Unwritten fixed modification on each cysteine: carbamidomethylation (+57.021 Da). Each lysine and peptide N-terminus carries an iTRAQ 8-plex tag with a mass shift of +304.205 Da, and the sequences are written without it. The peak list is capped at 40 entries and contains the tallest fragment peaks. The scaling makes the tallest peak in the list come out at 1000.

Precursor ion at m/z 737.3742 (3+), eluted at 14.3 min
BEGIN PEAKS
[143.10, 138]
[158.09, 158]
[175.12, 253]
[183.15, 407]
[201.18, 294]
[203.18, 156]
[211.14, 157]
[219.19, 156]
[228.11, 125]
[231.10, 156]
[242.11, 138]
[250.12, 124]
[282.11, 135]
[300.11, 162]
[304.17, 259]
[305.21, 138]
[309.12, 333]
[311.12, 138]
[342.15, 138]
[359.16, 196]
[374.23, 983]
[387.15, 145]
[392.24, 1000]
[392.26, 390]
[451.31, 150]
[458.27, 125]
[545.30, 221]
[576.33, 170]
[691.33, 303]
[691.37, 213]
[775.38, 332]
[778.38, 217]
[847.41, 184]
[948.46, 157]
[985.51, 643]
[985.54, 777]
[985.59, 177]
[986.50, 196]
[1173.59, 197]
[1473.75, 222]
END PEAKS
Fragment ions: 175.12 [y1 +R], 545.30 [y4 +QIE], 775.38 [y6 +TE], 985.54 [y8 +PI], 1173.59 [y10 +ST], 392.24 [b1 +S], 576.33 [b3 +PS], 691.33 [b4 +D], 778.38 [b5 +S], 158.09 [y1-NH3], 847.41 [b6-H2O], 948.46 [b7-H2O], 300.11 [internal PSD], 305.21 [cleaved tag]
Sequence: SPSDSSTASTPITEQIER, fairly confident
Modified residues: only the fixed ones; Calculated monoisotopic mass: 2209.1017 Da; Intensity explained: 40%; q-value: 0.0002; Protein: Drebrin (Dbn1, Q07266); Position in protein: 383-400; Protein's organism: Rattus norvegicus; Observed mass: 2209.101 Da; Residues whose order the peaks leave open: P2-S3, S6-A8, S9-T10, P11-I12, T13-E14, Q15-E17

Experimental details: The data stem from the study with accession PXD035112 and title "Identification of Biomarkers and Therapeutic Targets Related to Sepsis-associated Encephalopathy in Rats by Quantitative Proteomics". The sample analysed here came from Rattus norvegicus. Recorded for this sample: strain: Sprague-Dawley; material: whole brain tissue; time: 24 h after surgery; mixed groups: cecal ligation and puncture sepsis and sham surgery. The protease used was trypsin. Instrument | TripleTOF 5600.